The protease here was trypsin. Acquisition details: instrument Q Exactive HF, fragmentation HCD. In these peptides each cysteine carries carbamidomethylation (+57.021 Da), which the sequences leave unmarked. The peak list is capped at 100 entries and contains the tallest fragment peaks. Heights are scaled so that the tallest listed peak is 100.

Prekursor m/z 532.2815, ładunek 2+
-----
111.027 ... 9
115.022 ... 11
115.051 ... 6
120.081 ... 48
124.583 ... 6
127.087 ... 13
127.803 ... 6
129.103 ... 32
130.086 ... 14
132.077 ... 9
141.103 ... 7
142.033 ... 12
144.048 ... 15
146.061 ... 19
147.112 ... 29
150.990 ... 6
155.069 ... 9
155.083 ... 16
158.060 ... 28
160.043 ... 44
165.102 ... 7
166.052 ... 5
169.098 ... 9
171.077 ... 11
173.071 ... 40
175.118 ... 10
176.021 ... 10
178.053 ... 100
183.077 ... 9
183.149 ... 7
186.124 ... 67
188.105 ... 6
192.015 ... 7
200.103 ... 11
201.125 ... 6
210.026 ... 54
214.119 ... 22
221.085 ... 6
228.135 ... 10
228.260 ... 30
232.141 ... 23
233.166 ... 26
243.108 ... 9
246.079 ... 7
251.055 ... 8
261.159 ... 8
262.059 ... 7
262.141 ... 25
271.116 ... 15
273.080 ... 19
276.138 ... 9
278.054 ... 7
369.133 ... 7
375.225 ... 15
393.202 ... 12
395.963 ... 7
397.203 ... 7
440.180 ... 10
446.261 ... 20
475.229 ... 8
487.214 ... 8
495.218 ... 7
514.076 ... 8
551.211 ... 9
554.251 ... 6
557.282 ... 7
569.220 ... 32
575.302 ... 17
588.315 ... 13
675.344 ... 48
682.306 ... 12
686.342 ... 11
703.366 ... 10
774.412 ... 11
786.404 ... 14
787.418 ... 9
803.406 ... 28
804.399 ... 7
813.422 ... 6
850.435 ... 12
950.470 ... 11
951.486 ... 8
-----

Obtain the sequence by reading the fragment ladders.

Precursor m/z 532.2815, charge 2+, neutral mass 1062.548 Da.

y series, read from the C-terminus, starting from water plus a proton (19.018):
y1 175.118: +156.100 = R
y2 232.141: +57.023 = G
y4 475.229: +243.088 = maybe D + Q, or E + N, or G + W; order not shown
y5 588.315: +113.086 = L/I
y6 675.344: +87.029 = S
y7 803.406: +128.062 = Q
y8 950.470: +147.064 = F
How far from the last y ion to MH+? 113.09 = L/I

Sequence with mass gaps: LFQSL[243.088]GR. Any L could be I.

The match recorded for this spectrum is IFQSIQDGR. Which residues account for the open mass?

Gap 243.088 -> QD (243.086)
Peptide mass: 1062.546 Da (calculated).

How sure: 99%
Interpreted peaks:
F immonium 120.081
y1 175.118
y2 232.141
a2 233.166
b2 261.159
y7-18^2 393.202
y4 475.229
y5 588.315
y6 675.344
y7 803.406
y8 950.470